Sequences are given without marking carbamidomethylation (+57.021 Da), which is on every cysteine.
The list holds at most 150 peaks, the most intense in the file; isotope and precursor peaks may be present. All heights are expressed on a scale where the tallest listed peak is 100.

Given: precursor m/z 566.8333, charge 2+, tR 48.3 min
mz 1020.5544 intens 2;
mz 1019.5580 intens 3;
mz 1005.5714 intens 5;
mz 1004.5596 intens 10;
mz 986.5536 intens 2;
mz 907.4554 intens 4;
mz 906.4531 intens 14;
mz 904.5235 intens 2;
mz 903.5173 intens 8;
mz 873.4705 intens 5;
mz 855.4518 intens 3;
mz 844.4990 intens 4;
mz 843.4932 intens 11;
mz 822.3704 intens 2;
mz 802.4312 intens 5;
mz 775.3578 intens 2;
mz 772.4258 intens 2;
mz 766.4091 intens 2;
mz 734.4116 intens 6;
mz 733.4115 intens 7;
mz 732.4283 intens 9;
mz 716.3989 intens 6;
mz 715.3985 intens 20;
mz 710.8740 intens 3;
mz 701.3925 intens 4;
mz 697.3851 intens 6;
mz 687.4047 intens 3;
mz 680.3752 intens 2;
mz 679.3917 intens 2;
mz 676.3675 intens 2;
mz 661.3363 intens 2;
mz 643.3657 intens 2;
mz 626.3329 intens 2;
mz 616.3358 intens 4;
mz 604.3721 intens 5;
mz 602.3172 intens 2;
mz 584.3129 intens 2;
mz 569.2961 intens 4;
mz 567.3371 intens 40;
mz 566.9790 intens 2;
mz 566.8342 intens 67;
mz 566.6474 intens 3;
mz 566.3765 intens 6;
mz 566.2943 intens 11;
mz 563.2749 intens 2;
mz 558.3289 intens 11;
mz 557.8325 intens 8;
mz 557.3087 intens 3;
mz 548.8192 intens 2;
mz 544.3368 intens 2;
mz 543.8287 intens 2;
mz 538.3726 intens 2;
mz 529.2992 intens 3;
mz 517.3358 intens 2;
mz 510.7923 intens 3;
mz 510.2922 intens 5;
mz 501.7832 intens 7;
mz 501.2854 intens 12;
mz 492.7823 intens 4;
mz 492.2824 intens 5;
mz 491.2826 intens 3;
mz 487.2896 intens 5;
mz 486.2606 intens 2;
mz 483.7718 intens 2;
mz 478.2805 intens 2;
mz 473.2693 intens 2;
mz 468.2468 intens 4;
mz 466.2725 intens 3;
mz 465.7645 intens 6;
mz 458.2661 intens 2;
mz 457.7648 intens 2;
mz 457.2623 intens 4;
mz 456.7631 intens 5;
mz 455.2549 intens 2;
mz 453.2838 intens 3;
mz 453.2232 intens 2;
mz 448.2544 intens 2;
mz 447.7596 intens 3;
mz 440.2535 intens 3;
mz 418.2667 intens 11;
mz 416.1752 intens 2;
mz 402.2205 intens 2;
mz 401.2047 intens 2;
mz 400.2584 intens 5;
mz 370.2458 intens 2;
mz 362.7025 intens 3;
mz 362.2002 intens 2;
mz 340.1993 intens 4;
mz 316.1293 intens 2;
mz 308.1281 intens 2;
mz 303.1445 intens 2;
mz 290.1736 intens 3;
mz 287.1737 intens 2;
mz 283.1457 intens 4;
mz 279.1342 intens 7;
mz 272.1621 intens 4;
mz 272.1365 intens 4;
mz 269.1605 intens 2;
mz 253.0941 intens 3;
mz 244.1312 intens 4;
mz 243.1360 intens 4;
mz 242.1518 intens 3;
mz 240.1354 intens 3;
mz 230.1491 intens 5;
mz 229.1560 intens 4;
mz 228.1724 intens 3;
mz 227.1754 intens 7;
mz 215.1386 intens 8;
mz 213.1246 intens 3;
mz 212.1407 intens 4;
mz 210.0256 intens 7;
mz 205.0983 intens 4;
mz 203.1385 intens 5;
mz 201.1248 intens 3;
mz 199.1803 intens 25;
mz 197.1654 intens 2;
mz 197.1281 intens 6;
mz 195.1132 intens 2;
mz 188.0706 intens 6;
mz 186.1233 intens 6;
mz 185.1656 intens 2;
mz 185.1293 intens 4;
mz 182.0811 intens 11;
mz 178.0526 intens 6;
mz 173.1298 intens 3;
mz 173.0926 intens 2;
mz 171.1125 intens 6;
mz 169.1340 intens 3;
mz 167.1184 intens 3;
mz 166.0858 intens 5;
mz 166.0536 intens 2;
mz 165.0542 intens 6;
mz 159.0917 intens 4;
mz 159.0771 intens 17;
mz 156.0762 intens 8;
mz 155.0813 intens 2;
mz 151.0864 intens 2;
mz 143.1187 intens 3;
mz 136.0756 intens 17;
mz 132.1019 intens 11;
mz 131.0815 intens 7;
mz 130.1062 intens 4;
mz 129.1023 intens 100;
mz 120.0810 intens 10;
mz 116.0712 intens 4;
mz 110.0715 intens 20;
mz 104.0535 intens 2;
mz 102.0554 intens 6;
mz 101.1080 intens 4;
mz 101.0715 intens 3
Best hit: KTGLESVKSAL
Match probability: 99%
Monoisotopic mass: 1131.6499 Da; Precursor error: +1.9 ppm; Explained intensity: 39%; Cleavage: one end was not made by the enzyme; Order not shown by the fragments: none
Ions assigned: precursor^2 (566.83); precursor^2 13C (567.34); b7 (715.40); b10^2 (501.29); b8 (843.49); y4 (418.27); y1 (132.10); precursor-NH3^2 (558.33); y10 (1004.56); y9 (903.52); precursor-H2O^2 (557.83); y7 (733.41); b10^2 13C (501.78); b9^2 (465.76); b7-H2O (697.39); b7 13C (716.40); Imm-E (102.06); y7 13C (734.41); b10-H2O^2 (492.28); y2 (203.14); b2 (230.15); b9-H2O^2 (456.76); y6 (604.37); y10 13C (1005.57); b4 (400.26); b8 13C (844.50); b9-H2O^2 13C (457.26); b6 (616.34); b10-H2O^2 13C (492.78); a1 (101.11); y3-H2O (272.16); y2-H2O (185.13); b2-H2O (212.14); b5 (529.30); y3 (290.17); a7 (687.40); b2-NH3 (213.12); b3 (287.17); y5 (517.34); int TGLE (401.20); b9-H2O^2 13C2 (457.76); b3-H2O (269.16); y9 13C (904.52); b9-H2O^2 13C3 (458.27); y10-H2O (986.55)

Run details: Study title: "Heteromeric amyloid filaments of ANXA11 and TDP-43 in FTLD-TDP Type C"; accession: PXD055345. The biological material was derived from Homo sapiens. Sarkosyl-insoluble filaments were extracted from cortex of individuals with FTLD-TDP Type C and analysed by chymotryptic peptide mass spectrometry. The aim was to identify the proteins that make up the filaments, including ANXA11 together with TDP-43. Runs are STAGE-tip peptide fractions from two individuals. Proteolysis was carried out with chymotrypsin. Spectra were acquired by HCD fragmentation; the instrument was Q Exactive Plus.